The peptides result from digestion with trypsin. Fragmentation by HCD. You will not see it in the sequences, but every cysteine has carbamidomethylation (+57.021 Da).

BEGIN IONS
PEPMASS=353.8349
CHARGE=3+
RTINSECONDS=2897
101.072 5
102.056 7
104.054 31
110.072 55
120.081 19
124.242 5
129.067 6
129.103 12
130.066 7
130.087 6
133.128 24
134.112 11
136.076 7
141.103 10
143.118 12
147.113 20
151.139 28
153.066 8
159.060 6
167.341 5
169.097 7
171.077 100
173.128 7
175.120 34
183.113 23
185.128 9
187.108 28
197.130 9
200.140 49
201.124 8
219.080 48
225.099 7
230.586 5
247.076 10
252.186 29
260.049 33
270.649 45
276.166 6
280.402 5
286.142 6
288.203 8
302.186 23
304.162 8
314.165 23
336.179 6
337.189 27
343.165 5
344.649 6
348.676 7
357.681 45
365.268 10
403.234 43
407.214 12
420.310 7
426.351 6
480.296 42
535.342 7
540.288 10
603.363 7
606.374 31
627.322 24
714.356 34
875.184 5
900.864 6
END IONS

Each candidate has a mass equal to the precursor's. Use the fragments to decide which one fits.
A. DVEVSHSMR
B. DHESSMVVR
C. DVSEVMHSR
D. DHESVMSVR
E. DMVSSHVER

Option E: DMVSSHVER.

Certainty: 99%
Fragment matches:
* 102.056 = imm(E)
* 104.054 = imm(M)
* 110.072 = imm(H)
* 175.120 = y_1
* 219.080 = a_2
* 247.076 = b_2
* 270.649 = y_4^2+
* 304.162 = y_2
* 314.165 = y_5^2+
* 348.676 = y_6-H2O^2+
* 357.681 = y_6^2+
* 403.234 = y_3
* 407.214 = y_7^2+
* 540.288 = y_4
* 627.322 = y_5
* 714.356 = y_6